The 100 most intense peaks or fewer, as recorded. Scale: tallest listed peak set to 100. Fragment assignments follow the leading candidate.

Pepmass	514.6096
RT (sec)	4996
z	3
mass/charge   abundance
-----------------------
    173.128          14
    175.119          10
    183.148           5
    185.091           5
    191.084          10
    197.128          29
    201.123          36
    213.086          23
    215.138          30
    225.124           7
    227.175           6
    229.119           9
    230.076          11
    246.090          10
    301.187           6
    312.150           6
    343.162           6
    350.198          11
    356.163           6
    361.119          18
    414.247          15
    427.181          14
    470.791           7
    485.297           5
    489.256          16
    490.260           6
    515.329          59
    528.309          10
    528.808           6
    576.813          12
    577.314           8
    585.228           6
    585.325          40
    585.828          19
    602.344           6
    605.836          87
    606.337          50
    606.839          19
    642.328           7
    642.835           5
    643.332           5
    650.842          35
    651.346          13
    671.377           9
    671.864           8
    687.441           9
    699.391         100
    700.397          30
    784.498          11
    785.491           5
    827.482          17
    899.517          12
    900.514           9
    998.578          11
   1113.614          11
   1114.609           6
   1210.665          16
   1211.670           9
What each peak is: 301.19 -> y3 +GPK, 784.50 -> y7, 899.52 -> y8 +D, 998.58 -> y9 +V, 1113.61 -> y10 +D, 1210.67 -> y11 +P, 605.84 -> y11^2+, 201.12 -> b2 +IS, 173.13 -> a2, 427.18 -> PDVD internal, 606.34 -> y11^2+ iso1, 606.84 -> y11^2+ iso2, 900.51 -> y8 iso1, 1114.61 -> y10 iso1, 1211.67 -> y11 iso1
Rank 1: ISMPDVDLELKGPK [almost certain]
Elemental formula: C68H116N16O22S
Monoisotopic mass: 1540.8171 Da
Error: -6.5 ppm
Share of listed intensity explained: 32%
Bonds covered: 7 of 13
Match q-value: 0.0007
Stretches of unproven order: I1-S2, L8-K11, G12-K14

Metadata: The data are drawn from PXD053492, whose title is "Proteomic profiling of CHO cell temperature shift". In terms of species, the sample is from Cricetulus griseus. Sample conditions: strain: CHO-K1 (monoclonal antibody producing); material: cells; medium: SFM-II; treatment: temperature shift to 31 °C. Enzyme: trypsin. Spectra were acquired by HCD fragmentation; the instrument was Orbitrap Eclipse.